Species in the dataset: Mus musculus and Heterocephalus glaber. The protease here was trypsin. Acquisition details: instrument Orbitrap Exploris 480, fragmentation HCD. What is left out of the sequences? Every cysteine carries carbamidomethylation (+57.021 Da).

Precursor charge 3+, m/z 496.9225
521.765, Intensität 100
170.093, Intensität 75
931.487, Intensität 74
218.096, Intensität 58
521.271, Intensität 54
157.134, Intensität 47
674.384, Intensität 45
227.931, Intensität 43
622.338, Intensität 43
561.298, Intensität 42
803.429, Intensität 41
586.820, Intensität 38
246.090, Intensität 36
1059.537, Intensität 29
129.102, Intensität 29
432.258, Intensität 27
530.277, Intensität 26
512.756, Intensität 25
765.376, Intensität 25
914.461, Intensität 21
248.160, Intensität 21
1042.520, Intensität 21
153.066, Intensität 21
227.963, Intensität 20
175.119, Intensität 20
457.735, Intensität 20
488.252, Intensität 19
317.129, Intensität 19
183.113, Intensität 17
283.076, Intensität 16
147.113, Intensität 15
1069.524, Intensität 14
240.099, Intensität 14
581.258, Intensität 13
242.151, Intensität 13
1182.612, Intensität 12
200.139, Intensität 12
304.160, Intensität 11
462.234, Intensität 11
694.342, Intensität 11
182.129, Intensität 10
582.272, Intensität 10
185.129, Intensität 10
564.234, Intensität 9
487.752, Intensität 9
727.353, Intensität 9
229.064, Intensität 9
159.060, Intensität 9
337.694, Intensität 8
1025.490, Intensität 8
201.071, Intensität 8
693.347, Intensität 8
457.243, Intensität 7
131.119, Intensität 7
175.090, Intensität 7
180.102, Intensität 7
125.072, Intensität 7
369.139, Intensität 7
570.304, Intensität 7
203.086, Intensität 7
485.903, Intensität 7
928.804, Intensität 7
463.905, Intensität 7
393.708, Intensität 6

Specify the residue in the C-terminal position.
It is arginine (R).

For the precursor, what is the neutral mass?
1487.746 Da, the result of (m/z minus 1.00728) times 3.

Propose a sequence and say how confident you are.
  NMAIQQELEKER, probability 0.99

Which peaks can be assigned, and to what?
157.134 = int AI-CO | 175.090 = int MA-CO | 175.119 = y1 | 185.129 = int AI | 203.086 = int MA | 218.096 = a2 | 229.064 = b2-NH3 | 242.151 = int IQ | 246.090 = b2 | 304.160 = y2 | 317.129 = b3 | 337.694 = y5^2+ | 393.708 = y6-NH3^2+ | 432.258 = y3 | 457.243 = y7-H2O^2+ | 457.735 = y7-NH3^2+ | 521.271 = y8-H2O^2+ | 521.765 = y8-NH3^2+ | 530.277 = y8^2+ | 561.298 = y4 | 586.820 = y9^2+ | 622.338 = y10^2+ | 674.384 = y5 | 803.429 = y6 | 914.461 = y7-NH3 | 931.487 = y7 | 1042.520 = y8-NH3 | 1059.537 = y8